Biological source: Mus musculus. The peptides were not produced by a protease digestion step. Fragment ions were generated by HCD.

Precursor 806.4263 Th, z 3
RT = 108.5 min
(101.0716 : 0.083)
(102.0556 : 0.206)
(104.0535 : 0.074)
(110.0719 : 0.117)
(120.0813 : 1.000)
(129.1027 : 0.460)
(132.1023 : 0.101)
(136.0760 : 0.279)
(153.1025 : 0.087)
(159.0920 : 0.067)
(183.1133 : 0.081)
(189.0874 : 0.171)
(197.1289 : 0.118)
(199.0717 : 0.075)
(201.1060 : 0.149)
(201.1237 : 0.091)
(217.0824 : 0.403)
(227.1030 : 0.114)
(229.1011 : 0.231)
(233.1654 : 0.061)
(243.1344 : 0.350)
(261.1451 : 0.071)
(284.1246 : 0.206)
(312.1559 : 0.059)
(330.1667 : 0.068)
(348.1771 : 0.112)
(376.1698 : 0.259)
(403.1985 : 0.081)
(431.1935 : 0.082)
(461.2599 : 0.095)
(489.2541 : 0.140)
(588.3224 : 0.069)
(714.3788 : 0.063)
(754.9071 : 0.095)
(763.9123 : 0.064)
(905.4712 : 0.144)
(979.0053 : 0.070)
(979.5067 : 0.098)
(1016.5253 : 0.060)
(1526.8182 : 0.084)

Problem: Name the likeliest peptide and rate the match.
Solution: PMFIVNTNVPRASVPEGFLSEL 99%

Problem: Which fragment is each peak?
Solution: 120.0813 is imm. F, 217.0824 is int(SE), 243.1344 is y2-H2O, 376.1698 is b3, 229.1011 is b2, 102.0556 is imm. E, 284.1246 is int(PEG), 189.0874 is int(SE-CO), 201.1060 is a2, 905.4712 is b17++, 489.2541 is b4, 197.1289 is int(VP), 227.1030 is int(PE), 348.1771 is y3, 132.1023 is y1, 979.5067 is b18++ isotope, 461.2599 is y4, 754.9071 is b14-H2O++, 201.1237 is int(LS), 1526.8182 is b14, 431.1935 is int(PEGF), 183.1133 is int(LS-H2O), 199.0717 is int(SE-H2O), 104.0535 is imm. M, 261.1451 is y2, 979.0053 is b18++, 588.3224 is b5, 330.1667 is y3-H2O, 763.9123 is b14++, 714.3788 is b13++, 1016.5253 is b9

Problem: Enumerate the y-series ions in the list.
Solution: y1, y2, y3 and y4.

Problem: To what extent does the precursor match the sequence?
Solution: Calculation gives m/z 806.4226, hence an error of +4.5 ppm.